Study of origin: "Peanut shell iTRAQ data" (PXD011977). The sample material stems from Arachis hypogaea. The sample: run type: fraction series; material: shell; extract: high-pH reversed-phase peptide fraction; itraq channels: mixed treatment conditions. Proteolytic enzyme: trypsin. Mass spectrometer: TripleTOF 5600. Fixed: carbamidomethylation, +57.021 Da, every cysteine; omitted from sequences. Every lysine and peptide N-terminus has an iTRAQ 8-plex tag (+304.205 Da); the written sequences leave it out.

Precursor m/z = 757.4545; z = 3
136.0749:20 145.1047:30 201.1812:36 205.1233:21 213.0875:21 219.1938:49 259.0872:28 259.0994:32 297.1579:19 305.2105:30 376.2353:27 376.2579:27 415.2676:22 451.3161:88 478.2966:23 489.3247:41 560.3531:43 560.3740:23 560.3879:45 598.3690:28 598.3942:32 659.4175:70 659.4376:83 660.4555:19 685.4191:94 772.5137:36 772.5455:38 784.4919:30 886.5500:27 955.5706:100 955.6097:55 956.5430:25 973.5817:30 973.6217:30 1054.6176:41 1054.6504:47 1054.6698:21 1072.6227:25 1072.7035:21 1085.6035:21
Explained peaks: 451.3161 -> y1 +K, 598.3942 -> y2 +F, 685.4191 -> y3 +S, 784.4919 -> y4 +V, 1085.6035 -> y7 +ETA, 489.3247 -> b2 +AL, 560.3740 -> b3 +A, 659.4376 -> b4 +V, 772.5137 -> b5 +L, 886.5500 -> b7 +GG, 973.5817 -> b8 +S, 955.5706 -> b8-H2O, 1054.6504 -> b9-H2O, 305.2105 -> whole tag
Best hit: ALAVLGGSVIETAVSFK [99%]
Modifications: only the fixed ones
Chemical formula: C90[13C]14H176N24[15N]2O29
Monoisotopic mass: 2269.3507 Da
Share of listed intensity explained: 45%
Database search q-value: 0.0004